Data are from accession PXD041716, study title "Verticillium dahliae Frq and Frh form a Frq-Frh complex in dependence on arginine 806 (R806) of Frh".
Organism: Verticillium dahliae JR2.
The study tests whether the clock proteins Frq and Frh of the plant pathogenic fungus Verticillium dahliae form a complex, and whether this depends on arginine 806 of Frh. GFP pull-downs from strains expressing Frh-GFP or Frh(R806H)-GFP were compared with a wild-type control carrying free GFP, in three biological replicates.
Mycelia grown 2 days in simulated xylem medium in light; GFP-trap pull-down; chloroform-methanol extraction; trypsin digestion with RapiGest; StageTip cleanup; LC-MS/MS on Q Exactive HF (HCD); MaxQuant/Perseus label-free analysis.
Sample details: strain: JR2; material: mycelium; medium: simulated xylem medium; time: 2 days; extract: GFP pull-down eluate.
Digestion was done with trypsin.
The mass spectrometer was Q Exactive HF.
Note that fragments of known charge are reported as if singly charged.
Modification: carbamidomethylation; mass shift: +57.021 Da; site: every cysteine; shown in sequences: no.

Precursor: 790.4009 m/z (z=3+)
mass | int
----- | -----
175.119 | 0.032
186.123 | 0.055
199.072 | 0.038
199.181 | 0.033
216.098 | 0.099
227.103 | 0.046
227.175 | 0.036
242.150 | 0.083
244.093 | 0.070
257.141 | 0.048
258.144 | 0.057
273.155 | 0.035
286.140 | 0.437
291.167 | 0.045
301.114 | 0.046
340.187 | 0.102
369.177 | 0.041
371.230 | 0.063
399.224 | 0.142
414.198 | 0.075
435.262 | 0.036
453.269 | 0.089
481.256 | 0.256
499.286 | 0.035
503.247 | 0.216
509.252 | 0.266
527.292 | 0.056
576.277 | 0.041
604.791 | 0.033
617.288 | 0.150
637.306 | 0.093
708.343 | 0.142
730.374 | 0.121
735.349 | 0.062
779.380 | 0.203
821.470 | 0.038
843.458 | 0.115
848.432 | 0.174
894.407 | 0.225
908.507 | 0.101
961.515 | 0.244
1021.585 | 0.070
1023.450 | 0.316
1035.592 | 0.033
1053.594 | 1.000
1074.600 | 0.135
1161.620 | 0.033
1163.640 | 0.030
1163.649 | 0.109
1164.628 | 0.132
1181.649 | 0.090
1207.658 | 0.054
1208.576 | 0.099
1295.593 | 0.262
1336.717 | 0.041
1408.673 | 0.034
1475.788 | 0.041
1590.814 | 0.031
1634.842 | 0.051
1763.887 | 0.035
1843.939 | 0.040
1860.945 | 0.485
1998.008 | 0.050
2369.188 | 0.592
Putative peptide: (-17.03)-QLFHPELLISGKEDAANNYAR [99%]
Calculated monoisotopic mass: 2368.1812 Da
Precursor error: -0.1 ppm
Intensity explained: 56%
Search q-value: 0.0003
Measured neutral mass: 2368.181 Da
Identified fragments:
y1	175.119
internal GK	186.123
internal LL-CO	199.181
internal PE	227.103
internal LL	227.175
internal KE	258.144
internal SGK	273.155
internal PEL	340.187
internal LISG	371.230
internal PELL	453.269
b8(2+)	481.256
b4	509.252
y10(2+)	576.277
y11(2+)	604.791
y5	637.306
y6	708.343
b6	735.349
y7	779.380
b7	848.432
y8	894.407
b8	961.515
y9	1023.450
b9	1074.600
b10	1161.620
y11	1208.576
y12	1295.593
y13	1408.673
b13	1475.788
b14	1590.814
y15	1634.842
y16	1763.887
y17-NH3	1843.939
y17	1860.945
y18	1998.008
prec	2369.188